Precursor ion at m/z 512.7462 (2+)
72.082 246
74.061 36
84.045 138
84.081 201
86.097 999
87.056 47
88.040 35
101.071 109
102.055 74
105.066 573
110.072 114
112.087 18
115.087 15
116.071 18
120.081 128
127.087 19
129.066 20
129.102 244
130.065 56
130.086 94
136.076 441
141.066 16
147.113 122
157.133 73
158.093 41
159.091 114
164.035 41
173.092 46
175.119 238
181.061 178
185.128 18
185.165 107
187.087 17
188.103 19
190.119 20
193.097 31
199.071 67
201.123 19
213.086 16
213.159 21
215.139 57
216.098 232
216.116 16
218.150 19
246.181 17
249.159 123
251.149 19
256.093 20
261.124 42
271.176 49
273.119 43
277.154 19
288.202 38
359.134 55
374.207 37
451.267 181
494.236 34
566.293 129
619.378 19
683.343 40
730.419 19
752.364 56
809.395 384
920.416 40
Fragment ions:
- 175.119: y1 +R
- 288.202: y2 +I
- 451.267: y3 +Y
- 566.293: y4 +D
- 809.395: y6 +GW
- 216.098: b2 +SQ
- 273.119: b3 +G
- 158.093: y1-NH3
- 271.176: y2-NH3
- 199.071: b2-NH3
- 256.093: b3-NH3
- 188.103: a2
- 249.159: int YI-CO
- 277.154: int YI
- 359.134: int GWD
- 84.045: imm(Q-NH3)
- 86.097: imm(L/I)
- 88.040: imm(D)
- 101.071: imm(Q)
- 112.087: imm(R-NH3)
- 136.076: imm(Y)
- 159.091: imm(W)
ID: SQGWDYIR
Estimated confidence: 99%
Mass error: +0.4 ppm | Share of listed intensity explained: 54% | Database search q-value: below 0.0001 | Neutral mass: 1023.478 Da | Order not shown by the fragments: S1-Q2

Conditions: Sampled organism(s): Glycine max. The sample: material: leaf; setting: growth chamber, vermiculite; time: 28 days after planting. The peptides come from proteins digested with trypsin. Data were collected on Q Exactive HF.